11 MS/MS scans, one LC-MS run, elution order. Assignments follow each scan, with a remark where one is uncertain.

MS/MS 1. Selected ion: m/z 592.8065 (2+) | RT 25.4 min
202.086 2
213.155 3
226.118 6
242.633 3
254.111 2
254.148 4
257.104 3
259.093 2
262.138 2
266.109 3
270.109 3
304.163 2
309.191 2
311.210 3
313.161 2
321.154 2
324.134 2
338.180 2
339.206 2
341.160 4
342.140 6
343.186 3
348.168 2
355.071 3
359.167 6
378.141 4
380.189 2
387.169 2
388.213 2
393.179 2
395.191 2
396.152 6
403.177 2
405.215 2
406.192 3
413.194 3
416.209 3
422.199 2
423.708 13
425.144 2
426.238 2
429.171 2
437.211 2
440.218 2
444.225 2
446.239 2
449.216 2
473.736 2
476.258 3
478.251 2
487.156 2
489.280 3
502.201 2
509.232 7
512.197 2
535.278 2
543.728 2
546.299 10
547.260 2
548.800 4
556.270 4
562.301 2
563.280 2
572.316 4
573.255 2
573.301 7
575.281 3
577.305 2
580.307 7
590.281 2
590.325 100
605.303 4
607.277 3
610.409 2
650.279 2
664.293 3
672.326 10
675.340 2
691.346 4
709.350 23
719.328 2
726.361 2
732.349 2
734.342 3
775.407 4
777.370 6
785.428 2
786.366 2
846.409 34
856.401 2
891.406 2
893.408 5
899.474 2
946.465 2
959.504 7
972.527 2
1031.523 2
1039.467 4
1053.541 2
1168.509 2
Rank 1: (+26)-AGAIHEEIYR
Posterior probability: 80%
Other contenders: something else (20%)
Interpreted peaks:
846.409,y6
709.350,y5
423.708,y6^2
580.307,y4
509.232,internal IHEE
226.118,b3
396.152,internal HEE
605.303,b6
691.346,y5-H2O
378.141,internal HEE-H2O
476.258,b5
734.342,b7
311.210,a4
535.278,y9-H2O^2
380.189,internal IHE
339.206,b4
338.180,y2
562.301,y4-H2O
563.280,y4-NH3
577.305,a6
321.154,y2-NH3

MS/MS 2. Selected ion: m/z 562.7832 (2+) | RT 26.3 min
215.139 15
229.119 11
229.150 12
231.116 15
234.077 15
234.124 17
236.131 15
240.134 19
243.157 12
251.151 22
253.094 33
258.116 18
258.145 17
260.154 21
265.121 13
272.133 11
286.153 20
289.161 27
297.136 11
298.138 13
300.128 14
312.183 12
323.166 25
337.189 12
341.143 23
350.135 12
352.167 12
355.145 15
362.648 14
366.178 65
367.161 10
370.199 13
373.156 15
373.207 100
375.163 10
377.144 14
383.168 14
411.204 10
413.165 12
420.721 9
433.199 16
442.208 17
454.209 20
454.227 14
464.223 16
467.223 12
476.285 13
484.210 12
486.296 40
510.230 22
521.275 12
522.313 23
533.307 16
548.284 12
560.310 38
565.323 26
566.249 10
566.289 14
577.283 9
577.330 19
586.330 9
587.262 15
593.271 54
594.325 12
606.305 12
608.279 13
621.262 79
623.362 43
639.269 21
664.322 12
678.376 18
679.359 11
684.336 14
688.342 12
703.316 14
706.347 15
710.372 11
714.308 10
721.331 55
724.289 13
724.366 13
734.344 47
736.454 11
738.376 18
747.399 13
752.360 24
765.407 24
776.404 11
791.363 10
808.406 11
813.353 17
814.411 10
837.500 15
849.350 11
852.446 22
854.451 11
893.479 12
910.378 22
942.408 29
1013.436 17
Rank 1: EGSIDHLPEK
Posterior probability: 45%
Other contenders: something else (55%)
Interpreted peaks:
373.207,y3
621.262,b6-H2O
366.178,internal IDH
734.344,b7-H2O
623.362,y5
486.296,y4
752.360,b7
639.269,b6
738.376,y6
258.145,y2-H2O
724.366,a7
312.183,y5^2
484.210,b5-H2O

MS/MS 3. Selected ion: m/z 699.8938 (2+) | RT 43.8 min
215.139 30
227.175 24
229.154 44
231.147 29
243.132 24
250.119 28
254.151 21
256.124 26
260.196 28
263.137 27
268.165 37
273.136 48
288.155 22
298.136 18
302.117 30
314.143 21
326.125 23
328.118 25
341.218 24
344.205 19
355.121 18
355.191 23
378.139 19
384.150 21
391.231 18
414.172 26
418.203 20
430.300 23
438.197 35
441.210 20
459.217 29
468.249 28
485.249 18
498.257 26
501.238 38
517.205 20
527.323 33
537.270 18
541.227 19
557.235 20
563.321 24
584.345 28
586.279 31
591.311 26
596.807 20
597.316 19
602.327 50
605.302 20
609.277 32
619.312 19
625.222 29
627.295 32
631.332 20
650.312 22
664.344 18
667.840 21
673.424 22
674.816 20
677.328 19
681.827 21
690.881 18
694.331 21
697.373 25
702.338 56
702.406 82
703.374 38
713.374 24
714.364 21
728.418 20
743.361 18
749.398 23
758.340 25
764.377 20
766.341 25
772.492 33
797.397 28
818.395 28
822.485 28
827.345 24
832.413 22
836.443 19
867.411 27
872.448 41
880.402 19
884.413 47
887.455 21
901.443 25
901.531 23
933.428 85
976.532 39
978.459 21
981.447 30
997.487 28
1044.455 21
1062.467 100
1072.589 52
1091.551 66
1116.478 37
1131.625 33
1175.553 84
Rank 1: no confident match

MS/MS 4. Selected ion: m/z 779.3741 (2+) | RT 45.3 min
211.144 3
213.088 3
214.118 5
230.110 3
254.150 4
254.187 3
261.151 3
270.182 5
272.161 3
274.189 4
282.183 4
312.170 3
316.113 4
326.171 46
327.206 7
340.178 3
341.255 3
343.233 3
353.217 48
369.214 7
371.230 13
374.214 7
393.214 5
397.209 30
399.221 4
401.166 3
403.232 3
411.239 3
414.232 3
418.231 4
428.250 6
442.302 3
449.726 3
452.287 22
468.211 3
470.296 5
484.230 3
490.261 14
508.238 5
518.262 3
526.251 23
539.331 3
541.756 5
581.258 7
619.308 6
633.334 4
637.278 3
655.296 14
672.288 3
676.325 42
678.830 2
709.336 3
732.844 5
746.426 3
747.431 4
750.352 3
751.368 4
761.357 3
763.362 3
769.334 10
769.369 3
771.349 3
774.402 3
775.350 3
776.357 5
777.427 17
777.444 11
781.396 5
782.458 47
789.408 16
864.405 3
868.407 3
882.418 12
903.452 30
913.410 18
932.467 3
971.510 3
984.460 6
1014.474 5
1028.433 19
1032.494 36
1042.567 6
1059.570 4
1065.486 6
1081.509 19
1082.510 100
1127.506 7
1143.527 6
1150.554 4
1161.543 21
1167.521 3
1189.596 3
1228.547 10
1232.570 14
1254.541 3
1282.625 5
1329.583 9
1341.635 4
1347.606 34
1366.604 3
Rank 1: (+26)-IADAEENLGESEVR
Posterior probability: 90%
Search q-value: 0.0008
Interpreted peaks:
326.171,b3
676.325,y6
1032.494,y9
1347.606,y12
397.209,b4
903.452,y8
526.251,b5
1161.543,y10
789.408,y7
1232.570,y11
655.296,b6
490.261,y4
882.418,b8
769.334,b7
1329.583,y12-H2O
369.214,a4
619.308,y5
1143.527,y10-H2O
1014.474,y9-H2O
508.238,b5-H2O
316.113,internal DAE
274.189,y2
211.144,b2
864.405,b8-H2O
403.232,y3
1366.604,b13-NH3
637.278,b6-H2O

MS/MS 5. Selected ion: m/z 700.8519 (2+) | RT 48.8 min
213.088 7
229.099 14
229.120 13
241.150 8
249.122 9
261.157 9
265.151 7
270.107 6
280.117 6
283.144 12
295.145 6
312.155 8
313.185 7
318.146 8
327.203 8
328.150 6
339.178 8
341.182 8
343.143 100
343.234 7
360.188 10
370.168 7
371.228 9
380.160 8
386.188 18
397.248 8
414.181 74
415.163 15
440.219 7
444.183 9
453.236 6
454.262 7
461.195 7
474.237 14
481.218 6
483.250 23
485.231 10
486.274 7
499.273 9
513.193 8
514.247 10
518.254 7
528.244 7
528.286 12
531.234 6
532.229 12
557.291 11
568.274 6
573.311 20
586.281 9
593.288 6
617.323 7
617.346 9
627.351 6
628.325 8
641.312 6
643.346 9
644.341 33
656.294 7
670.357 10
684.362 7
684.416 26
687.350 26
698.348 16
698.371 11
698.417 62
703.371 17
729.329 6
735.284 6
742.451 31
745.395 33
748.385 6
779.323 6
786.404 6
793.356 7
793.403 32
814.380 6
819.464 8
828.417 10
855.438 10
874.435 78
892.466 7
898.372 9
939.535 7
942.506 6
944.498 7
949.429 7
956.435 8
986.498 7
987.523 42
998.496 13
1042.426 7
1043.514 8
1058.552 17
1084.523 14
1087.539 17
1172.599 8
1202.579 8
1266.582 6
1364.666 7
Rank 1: (+26)-MANAIETAVNQGR
Posterior probability: 90%
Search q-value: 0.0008
Interpreted peaks:
343.143,b3
874.435,y8
414.181,b4
987.523,y9
745.395,y7
644.341,y6
573.311,y5
386.188,a4
1058.552,y10
229.099,b2
474.237,y4
1172.599,y11

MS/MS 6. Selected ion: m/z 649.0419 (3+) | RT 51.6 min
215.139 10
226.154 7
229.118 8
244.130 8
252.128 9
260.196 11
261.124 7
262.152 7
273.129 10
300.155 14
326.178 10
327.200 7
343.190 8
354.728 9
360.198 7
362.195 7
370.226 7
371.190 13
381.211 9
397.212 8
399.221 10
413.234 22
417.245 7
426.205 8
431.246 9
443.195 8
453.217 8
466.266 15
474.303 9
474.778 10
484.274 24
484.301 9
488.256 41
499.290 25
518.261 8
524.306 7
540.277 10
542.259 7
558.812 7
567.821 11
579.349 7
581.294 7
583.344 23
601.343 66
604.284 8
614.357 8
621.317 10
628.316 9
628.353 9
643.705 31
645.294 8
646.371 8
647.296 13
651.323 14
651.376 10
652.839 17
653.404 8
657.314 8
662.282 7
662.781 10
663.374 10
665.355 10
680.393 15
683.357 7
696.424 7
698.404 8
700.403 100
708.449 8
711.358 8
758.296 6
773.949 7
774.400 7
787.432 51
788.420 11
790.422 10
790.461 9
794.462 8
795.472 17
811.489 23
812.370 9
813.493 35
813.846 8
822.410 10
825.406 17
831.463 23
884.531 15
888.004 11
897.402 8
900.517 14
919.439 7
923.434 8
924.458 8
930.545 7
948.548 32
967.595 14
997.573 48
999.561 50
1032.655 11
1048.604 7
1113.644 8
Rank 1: (ac)-KLDVTVLHPLSPEVISR
Posterior probability: 85%
Other contenders: something else (15%)
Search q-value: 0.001
Interpreted peaks:
700.403,y6
787.432,y7
997.573,y9
948.548,b8
499.290,y9^2
831.463,y15^2
811.489,b7
466.266,b8-NH3^2
680.393,b6-H2O
900.517,y8
567.821,y10^2
888.004,y16^2
399.221,b3
474.778,b8^2
663.374,b12-NH3^2
381.211,b3-H2O
474.303,y4
614.357,b11-H2O^2
698.404,b6
794.462,b7-NH3
558.812,y10-H2O^2
262.152,y2
930.545,b8-H2O
773.949,y14^2

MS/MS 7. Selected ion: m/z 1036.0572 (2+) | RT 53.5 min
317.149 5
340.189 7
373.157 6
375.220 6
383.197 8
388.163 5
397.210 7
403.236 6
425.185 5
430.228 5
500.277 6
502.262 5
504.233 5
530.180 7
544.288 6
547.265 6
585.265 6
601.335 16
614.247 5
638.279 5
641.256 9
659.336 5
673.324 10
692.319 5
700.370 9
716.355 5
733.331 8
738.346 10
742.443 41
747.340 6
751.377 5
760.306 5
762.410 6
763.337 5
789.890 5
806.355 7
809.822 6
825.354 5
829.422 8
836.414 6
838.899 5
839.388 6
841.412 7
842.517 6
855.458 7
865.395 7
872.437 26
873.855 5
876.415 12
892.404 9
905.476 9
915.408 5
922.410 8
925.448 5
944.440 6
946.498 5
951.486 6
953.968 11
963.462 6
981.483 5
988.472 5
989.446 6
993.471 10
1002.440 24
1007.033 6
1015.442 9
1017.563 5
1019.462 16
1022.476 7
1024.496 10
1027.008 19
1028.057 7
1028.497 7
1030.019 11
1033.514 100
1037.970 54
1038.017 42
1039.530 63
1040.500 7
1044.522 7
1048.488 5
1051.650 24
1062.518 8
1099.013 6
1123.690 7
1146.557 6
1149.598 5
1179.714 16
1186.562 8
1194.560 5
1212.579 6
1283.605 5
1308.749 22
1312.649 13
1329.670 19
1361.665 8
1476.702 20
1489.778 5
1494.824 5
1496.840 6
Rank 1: FITNTN(deam)AEGAPIVPVSAQLK
Posterior probability: 75%
Other contenders: FITN(deam)TNAEGAPIVPVSAQLK (10%)
The site of the modification is ambiguous.
Interpreted peaks, taking the likeliest candidate:
742.443,y7
1051.650,y10
1002.440,b10-H2O
1308.749,y13
1329.670,b13
1179.714,y12
1312.649,b13-NH3
892.404,b8
855.458,y17^2
1212.579,b12-H2O
692.319,b6
1494.824,y15

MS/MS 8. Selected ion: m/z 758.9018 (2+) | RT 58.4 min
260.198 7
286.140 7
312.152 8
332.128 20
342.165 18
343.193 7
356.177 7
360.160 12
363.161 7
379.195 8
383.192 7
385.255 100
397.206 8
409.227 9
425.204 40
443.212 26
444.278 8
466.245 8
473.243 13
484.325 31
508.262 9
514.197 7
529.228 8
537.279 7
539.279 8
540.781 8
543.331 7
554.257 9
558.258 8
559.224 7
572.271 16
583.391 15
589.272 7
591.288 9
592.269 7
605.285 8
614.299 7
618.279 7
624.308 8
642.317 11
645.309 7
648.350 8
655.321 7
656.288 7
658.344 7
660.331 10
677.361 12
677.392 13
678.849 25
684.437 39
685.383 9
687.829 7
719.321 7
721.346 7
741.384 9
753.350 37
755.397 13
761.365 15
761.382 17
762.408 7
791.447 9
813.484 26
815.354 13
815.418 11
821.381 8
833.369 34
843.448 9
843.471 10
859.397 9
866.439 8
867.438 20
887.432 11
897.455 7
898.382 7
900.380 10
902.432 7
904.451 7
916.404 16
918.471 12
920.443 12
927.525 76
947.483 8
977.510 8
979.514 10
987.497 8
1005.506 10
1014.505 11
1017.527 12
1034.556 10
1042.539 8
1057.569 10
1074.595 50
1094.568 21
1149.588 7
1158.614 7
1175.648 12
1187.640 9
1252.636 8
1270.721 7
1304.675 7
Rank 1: (ac)-LGETFNETVVPLR
Posterior probability: 90%
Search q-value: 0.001
Interpreted peaks:
385.255,y3
927.525,y8
1074.595,y9
425.204,b4-H2O
684.437,y6
833.369,b7
484.325,y4
443.212,b4
813.484,y7
342.165,b3
572.271,b5-H2O
916.404,b8-H2O
583.391,y5
815.354,b7-H2O
1175.648,y10
1057.569,y9-NH3
1304.675,y11
1158.614,y10-NH3

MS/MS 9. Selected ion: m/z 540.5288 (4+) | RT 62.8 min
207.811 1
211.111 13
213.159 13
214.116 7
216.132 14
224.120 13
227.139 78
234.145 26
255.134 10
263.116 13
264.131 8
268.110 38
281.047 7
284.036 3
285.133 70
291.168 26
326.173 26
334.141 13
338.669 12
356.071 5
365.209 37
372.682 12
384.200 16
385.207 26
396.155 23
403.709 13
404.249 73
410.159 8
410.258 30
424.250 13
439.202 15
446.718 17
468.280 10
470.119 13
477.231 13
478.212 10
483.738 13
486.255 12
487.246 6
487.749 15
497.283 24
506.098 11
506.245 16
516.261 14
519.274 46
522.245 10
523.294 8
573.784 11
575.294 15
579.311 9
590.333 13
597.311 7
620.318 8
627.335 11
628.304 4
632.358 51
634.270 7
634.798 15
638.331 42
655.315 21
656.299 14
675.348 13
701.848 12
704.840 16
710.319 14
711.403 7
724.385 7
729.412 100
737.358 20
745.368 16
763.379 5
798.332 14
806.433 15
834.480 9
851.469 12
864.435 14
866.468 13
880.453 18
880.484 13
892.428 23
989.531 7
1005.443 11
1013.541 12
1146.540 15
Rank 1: (+26)-DLFHVLEHEFHPLDLGSK
Posterior probability: 85%
Other contenders: something else (15%)
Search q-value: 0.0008
Interpreted peaks:
729.412,y7
227.139,a2
404.249,y4
632.358,y6
519.274,y5
638.331,b5
365.209,y7^2
326.173,internal PLD
234.145,y2
291.168,y3
497.283,internal LFHV
880.453,b7
384.200,internal FHV
704.840,y12^2
1146.540,b9
216.132,y2-H2O
866.468,y8
1013.541,y9
573.784,b9^2
255.134,b2
620.318,b5-H2O
711.403,y7-H2O

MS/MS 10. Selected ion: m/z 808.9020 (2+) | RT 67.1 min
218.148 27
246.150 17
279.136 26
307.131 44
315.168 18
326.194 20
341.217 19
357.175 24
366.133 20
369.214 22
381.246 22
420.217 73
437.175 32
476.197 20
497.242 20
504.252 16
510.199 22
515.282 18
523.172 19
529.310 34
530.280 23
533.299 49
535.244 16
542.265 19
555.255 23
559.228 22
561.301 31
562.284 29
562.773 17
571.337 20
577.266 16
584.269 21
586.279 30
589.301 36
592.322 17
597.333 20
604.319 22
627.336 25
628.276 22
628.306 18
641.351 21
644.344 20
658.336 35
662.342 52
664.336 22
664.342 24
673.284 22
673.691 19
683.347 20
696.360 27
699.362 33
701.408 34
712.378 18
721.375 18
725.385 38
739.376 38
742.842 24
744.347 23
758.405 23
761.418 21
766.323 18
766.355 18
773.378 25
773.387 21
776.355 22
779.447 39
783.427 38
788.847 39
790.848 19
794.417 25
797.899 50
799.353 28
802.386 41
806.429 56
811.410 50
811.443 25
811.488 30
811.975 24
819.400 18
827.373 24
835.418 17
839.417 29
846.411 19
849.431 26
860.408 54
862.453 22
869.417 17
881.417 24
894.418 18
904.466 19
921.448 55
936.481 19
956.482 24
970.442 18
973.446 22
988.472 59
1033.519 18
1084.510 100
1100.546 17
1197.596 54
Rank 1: (ac)-TYLLYC(cam)VTGEVTR
Posterior probability: 85%
Other contenders: something else (15%)
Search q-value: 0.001
Interpreted peaks:
1084.510,y9
420.217,b3
921.448,y8
1197.596,y10
662.342,y6
533.299,b4
307.131,b2
561.301,y5
696.360,b5
279.136,a2
761.418,y7
644.344,y6-H2O
515.282,b4-H2O

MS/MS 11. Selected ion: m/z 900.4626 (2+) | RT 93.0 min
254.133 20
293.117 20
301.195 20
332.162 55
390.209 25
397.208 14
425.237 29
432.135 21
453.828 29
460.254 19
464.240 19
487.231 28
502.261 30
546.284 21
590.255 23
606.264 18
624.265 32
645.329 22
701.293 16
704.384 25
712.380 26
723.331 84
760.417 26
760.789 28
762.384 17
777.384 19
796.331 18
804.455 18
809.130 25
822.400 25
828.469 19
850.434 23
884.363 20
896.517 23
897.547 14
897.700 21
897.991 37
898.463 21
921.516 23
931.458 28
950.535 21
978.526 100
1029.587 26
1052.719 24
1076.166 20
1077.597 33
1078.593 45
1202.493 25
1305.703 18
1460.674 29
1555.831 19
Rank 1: (+26)-FASYEVVGYLVEELR
Posterior probability: 90%
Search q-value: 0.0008
Interpreted peaks:
978.526,y8
723.331,b6
332.162,b3
1077.597,y9
624.265,b5
822.400,b7
921.516,y7
546.284,y4
1555.831,y13
1305.703,y11
606.264,b5-H2O

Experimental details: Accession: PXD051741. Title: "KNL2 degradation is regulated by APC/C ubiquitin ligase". The biological material was derived from Arabidopsis thaliana. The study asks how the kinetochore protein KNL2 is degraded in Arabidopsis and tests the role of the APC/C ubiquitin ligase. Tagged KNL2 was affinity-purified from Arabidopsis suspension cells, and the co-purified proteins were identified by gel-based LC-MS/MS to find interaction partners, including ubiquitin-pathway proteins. Recorded for this sample: extract: IgG bead affinity purification, in-gel tryptic digest. Protease: trypsin. Mass spectrometer used: maXis.